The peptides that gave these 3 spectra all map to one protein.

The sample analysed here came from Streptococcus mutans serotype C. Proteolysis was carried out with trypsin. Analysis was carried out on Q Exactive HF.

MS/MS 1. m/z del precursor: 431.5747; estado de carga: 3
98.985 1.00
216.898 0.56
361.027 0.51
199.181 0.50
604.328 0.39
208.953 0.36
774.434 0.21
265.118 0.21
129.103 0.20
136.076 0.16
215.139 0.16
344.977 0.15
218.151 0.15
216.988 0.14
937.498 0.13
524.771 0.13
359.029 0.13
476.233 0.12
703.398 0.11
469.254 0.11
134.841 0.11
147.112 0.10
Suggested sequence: LIEYAVKEEAK - 99%
Interpreted peaks:
129.103: y1-H2O
136.076: immonium Y
147.112: y1
199.181: a2
218.151: y2
469.254: y8 2+
476.233: y4
524.771: y9-H2O 2+
604.328: y5
703.398: y6
774.434: y7
937.498: y8

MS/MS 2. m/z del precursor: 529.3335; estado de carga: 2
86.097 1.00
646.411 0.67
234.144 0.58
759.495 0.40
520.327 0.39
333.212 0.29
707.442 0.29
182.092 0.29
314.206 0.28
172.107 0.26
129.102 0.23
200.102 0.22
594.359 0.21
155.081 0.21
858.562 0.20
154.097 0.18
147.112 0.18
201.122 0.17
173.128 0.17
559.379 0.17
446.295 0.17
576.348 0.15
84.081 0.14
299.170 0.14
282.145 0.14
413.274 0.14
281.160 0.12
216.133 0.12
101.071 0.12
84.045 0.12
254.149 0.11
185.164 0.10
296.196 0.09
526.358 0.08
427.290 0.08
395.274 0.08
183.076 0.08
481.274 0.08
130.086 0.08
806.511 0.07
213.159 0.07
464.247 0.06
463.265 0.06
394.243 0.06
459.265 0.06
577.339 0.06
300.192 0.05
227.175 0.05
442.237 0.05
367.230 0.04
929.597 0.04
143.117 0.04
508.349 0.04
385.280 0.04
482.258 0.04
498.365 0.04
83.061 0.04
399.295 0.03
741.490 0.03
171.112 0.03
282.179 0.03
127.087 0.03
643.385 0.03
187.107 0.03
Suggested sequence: QAVLSLLVSK - 99%
Interpreted peaks:
84.045: immonium Q-NH3
84.081: immonium K-NH3
86.097: immonium L/I
101.071: a1
129.102: y1-H2O
130.086: y1-NH3
143.117: internal AV-CO
147.112: y1
171.112: internal AV
172.107: a2
173.128: internal LS-CO
182.092: b2-H2O
183.076: b2-NH3
185.164: internal VL-CO
187.107: internal VS
200.102: b2
201.122: internal LS
213.159: internal VL
216.133: y2-H2O
227.175: internal LL
234.144: y2
281.160: b3-H2O
282.145: b3-NH3
282.179: internal VLS-H2O
296.196: internal LSL-H2O
299.170: b3
300.192: internal VLS
314.206: internal LSL
333.212: y3
394.243: b4-H2O
413.274: internal VLSL
427.290: internal LSLL
446.295: y4
481.274: b5-H2O
482.258: b5-NH3
520.327: prec-H2O 2+
559.379: y5
594.359: b6-H2O
646.411: y6
707.442: b7-H2O
741.490: y7-H2O
759.495: y7
806.511: b8-H2O
858.562: y8
929.597: y9

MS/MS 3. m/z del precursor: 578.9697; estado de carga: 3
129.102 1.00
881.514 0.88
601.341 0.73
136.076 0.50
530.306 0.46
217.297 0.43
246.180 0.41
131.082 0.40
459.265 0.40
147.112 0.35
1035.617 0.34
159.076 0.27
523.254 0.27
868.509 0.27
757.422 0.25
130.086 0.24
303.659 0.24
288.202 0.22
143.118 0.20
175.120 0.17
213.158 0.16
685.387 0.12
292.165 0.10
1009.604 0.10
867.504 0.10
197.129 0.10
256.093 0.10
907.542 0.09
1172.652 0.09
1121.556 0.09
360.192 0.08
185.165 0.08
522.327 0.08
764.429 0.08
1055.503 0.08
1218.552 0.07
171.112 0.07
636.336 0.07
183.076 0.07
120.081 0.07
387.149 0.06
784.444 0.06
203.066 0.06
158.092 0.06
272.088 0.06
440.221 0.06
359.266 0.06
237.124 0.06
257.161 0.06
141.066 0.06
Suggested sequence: ASDSTTYKPVYYIVK - 99%
Interpreted peaks:
129.102: y1-H2O
130.086: y1-NH3
131.082: a2
136.076: immonium Y
141.066: b2-H2O
147.112: y1
159.076: b2
246.180: y2
256.093: b3-H2O
359.266: y3
360.192: internal PVY
522.327: y4
523.254: internal PVYY
636.336: internal PVYYI
685.387: y5
881.514: y7
1009.604: y8
Likely co-fragmented peptide: VLLKPAVEGAGVAAGGAVR, charge 3, m/z 579.01; its peaks: y1 175.120, b2 213.158, y5 459.265, y6 530.306, y7 601.341, b11 1035.617

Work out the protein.
Foldase protein PrsA (prsA, Q8CVC6).

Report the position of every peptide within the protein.
QAVLSLLVSK (56-65), LIEYAVKEEAK (118-128), ASDSTTYKPVYYIVK (220-234).

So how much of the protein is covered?
Coverage = 36/333 residues = 11%.